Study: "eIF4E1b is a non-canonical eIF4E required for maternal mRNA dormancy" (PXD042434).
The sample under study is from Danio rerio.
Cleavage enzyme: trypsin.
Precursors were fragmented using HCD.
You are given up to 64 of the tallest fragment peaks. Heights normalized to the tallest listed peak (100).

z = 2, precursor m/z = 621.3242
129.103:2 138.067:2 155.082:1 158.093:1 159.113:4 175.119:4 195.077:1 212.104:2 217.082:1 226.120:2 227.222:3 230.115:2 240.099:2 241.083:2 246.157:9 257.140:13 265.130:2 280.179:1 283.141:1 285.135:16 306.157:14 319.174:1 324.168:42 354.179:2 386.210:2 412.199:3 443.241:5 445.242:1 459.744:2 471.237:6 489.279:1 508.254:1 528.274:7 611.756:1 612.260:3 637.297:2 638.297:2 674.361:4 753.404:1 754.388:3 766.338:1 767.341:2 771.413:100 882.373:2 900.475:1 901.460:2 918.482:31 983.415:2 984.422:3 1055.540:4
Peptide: SVHFPGQAVGSR
Confidence in the match: near certain, 99%
PTMs: none
Calculated mass: 1240.6313 Da
Share of listed intensity explained: 84%
Stretches of unproven order: S1-V2, G6-Q7, A8-V9, G10-S11
Fragment matches:
ion	m/z
y1	175.119
y3	319.174
y5	489.279
y7	674.361
y8	771.413
y8^2	386.210
y9	918.482
y9^2	459.744
y10	1055.540
y10^2	528.274
b3	324.168
b4	471.237
y1-NH3	158.093
y8-H2O	753.404
y8-NH3	754.388
y9-H2O	900.475
y9-NH3	901.460
b3-H2O	306.157
a2	159.113
a4	443.241
int PG	155.082
int HF-CO	257.140
int PGQ	283.141
int HF	285.135
int PGQA	354.179